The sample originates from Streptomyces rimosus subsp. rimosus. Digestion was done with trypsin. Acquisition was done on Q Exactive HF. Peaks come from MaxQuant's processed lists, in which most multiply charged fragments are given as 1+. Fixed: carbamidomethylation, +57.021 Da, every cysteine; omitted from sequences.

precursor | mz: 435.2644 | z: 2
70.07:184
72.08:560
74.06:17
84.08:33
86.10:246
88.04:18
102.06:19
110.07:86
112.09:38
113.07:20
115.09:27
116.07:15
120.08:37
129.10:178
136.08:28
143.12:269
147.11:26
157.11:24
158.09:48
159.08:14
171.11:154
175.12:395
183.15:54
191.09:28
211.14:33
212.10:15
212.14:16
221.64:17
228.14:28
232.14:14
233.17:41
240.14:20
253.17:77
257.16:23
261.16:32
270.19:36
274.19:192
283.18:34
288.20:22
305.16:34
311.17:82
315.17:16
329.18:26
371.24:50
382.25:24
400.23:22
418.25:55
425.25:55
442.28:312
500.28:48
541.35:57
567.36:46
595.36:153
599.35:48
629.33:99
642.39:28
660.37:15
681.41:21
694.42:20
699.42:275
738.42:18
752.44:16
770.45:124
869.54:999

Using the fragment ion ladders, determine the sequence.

Precursor at m/z 435.2644 and 2+, hence neutral mass 868.514 Da.

y series, C-terminal end first, starting from the mass of water plus a proton (19.018):
y1 175.12: +156.10 = R
y2 232.14: +57.02 = G
y4 442.28: +210.14 = a gap consistent with L/I + P
y5 541.35: +99.07 = V
y6 642.39: +101.04 = T
y7 699.42: +57.03 = G
y8 770.45: +71.03 = A
Gap from the last y ion to MH+: 99.07 = V

b ladder from the N-terminus, baseline proton = 1.007:
b2 171.11: +170.10 = a gap consistent with A + V, or G + L/I
b3 228.14: +57.03 = G
b4 329.18: +101.04 = T

What the steps support is VAGTV[210.14]GR; they leave the rest open.

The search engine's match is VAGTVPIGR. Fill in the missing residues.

PI weighs 210.137, for the gap of 210.14.
Whole peptide: calculated 868.513 Da, measured 868.514.

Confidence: 99%
Marked peaks:
175.12,y1
232.14,y2
442.28,y4
221.64,y4++
541.35,y5
642.39,y6
699.42,y7
770.45,y8
171.11,b2
228.14,b3
329.18,b4
157.11,y1-H2O
158.09,y1-NH3
425.25,y4-NH3
681.41,y7-H2O
752.44,y8-H2O
311.17,b4-H2O
143.12,a2
159.08,internal GT
183.15,internal PI-CO
211.14,internal PI
70.07,immonium P
72.08,immonium V
74.06,immonium T
86.10,immonium L/I
112.09,immonium R-NH3